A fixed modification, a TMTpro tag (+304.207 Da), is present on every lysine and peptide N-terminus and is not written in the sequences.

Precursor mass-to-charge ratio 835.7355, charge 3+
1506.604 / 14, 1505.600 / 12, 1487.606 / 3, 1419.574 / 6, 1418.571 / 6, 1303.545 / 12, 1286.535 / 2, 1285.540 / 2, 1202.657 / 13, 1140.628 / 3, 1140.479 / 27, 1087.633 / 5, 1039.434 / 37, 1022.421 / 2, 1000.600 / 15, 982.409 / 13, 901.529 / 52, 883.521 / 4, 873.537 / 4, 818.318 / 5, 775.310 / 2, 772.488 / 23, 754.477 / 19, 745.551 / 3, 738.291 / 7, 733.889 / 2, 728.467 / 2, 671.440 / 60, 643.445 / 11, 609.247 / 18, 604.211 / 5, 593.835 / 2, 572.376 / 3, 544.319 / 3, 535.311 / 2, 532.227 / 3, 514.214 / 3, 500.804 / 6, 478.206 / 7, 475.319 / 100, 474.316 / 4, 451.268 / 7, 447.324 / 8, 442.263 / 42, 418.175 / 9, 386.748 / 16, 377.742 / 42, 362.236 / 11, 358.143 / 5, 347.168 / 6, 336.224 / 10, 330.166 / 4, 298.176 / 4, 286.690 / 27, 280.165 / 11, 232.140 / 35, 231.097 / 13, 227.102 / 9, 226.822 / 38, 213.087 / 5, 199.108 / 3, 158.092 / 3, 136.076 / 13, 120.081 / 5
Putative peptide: GLPVTEVSDYTGFPEMMDGR
ID confidence: 0.99
Other candidates: none
PTMs: only the fixed ones
Formula: C103[13C]7H170N24[15N]2O36S2
Theoretical neutral mass: 2504.1888 Da
Precursor error: -1.6 ppm
Share of listed intensity explained: 74%
Backbone bonds with an ion: 18 of 19
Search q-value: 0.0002
Assigned peaks:
120.08 → immonium F
136.08 → immonium Y
158.09 → y1-NH3
199.11 → internal PE-CO
213.09 → internal TE-H2O
227.10 → internal PE
231.10 → internal TE
232.14 → y2
280.17 → internal PVT-H2O
298.18 → internal PVT
330.17 → internal VTE
347.17 → y3
358.14 → internal PEM
362.24 → b1
418.18 → y7²⁺
447.32 → a2
475.32 → b2
478.21 → y4
572.38 → b3
604.21 → internal PEMMD
609.25 → y5
643.45 → a4
671.44 → b4
738.29 → y6
754.48 → b5-H2O
772.49 → b5
818.32 → y7-NH3
873.54 → a6
883.52 → b6-H2O
901.53 → b6
982.41 → y8
1000.60 → b7
1039.43 → y9
1087.63 → b8
1140.48 → y10
1202.66 → b9
1285.54 → y11-H2O
1286.54 → y11-H2O iso1
1303.55 → y11
1418.57 → y12
1419.57 → y12 iso1
1505.60 → y13
1506.60 → y13 iso1

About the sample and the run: The peptides come from proteins digested with trypsin. The instrument in this experiment was Orbitrap Fusion Lumos.